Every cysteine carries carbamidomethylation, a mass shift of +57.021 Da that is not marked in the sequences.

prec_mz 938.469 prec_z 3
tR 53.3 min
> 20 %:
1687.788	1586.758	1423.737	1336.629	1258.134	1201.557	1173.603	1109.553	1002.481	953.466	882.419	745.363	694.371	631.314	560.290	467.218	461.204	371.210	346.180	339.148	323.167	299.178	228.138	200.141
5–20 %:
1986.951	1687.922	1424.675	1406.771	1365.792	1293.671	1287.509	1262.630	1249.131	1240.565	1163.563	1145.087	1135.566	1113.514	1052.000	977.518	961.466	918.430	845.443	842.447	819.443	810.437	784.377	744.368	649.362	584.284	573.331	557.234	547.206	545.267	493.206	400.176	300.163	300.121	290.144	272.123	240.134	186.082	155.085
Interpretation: NLALGGNAVQSTTYSNLGVAHNAVDGNR (high)
Bonds covered: 15 of 27 | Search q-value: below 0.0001 | Neutral mass: 2812.385 Da
Ion assignments: 346.180 -> y3; 461.204 -> y4; 560.290 -> y5; 631.314 -> y6; 745.363 -> y7; 882.419 -> y8; 953.466 -> y9; 1109.553 -> y11; 1586.758 -> y15; 1687.788 -> y16; 1002.481 -> y19++; 1052.000 -> y20++; 1201.557 -> y24++; 1258.134 -> y25++; 228.138 -> b2; 810.437 -> b9; 1986.951 -> y19-NH3; 1135.566 -> y22-H2O++; 1249.131 -> y25-H2O++; 200.141 -> a2; 272.123 -> internal VDG

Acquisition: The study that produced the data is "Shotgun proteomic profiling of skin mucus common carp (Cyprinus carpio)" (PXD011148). This one is from Cyprinus carpio. Recorded for this sample: material: skin mucus; treatment: Ichthyophthirius multifiliis exposure by cohabitation; time: 1 day post-exposure; group: exposed 1 day. Proteolysis was carried out with trypsin. The experiment used TripleTOF 5600 as its mass spectrometer.